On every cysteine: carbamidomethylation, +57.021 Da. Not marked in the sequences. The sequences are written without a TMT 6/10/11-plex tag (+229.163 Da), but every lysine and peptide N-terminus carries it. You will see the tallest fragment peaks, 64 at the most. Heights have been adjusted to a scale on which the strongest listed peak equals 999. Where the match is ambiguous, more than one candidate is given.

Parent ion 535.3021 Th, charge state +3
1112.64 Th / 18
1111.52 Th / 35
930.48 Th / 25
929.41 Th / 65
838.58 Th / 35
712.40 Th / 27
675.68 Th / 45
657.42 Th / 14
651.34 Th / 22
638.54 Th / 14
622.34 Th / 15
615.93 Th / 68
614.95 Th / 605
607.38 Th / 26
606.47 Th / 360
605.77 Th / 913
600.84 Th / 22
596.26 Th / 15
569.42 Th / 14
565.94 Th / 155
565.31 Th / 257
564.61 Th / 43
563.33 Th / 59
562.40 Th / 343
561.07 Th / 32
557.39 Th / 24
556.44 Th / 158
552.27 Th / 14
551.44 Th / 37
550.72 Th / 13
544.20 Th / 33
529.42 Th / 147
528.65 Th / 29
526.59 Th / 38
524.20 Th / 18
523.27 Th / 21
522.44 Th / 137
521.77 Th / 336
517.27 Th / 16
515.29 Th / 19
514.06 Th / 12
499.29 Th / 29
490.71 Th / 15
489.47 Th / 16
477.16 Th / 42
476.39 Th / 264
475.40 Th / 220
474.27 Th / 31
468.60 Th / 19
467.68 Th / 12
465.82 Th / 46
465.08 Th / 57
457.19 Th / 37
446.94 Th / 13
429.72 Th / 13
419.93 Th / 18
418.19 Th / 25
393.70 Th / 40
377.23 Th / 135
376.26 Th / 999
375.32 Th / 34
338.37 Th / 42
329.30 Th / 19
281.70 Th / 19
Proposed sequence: FTYAGCLSVK - very high
Mods: only the fixed ones | Theoretical neutral mass: 1602.8845 Da | Error: -0.0 ppm | Matched intensity: 67% | From protein: CCN family member 1 (CCN1, O00622) | Position in protein: 298-307 | Organism: Homo sapiens
Fragment assignments:
- 376.26: y1
- 475.40: y2
- 562.40: y3
- 338.37: y4(2+)
- 418.19: y5(2+)
- 712.40: b4
- 929.41: b6
- 521.77: b7(2+)
- 565.31: b8(2+)
- 614.95: b9(2+)
- 1111.52: b8-H2O
- 556.44: b8-H2O(2+)
- 605.77: b9-H2O(2+)
- 529.42: prec-H2O(3+)
- 563.33: y3 isotope
- 930.48: b6 isotope
- 1112.64: b8-H2O isotope

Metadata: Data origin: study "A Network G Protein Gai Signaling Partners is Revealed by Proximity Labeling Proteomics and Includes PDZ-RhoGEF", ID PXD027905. This one is from Homo sapiens. The proteins underwent trypsin digestion. Instrument: Orbitrap Fusion, CID. Fragments were measured at unit resolution, so match them within 0.5 m/z.